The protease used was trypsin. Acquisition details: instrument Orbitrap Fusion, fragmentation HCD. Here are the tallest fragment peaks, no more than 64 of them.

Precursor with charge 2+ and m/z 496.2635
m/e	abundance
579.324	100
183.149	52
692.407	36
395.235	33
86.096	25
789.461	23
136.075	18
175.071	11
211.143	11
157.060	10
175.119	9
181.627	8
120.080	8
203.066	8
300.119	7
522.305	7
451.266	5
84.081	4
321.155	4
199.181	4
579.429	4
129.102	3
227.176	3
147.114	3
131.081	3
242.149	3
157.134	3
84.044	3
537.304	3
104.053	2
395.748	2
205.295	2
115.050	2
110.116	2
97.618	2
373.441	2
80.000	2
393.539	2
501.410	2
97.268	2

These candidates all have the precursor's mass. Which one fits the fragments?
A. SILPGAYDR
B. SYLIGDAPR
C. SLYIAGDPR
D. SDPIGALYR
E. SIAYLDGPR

D, sequence SDPIGALYR.

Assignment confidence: very strong
Peak labels:
175.12 → y1
451.27 → y3
522.31 → y4
579.32 → y5
692.41 → y6
789.46 → y7
395.24 → y7^2+
203.07 → b2
300.12 → b3
321.16 → y2-17
175.07 → a2
183.15 → int PI-28
211.14 → int PI
242.15 → int IGA
86.10 → immonium L/I
136.08 → immonium Y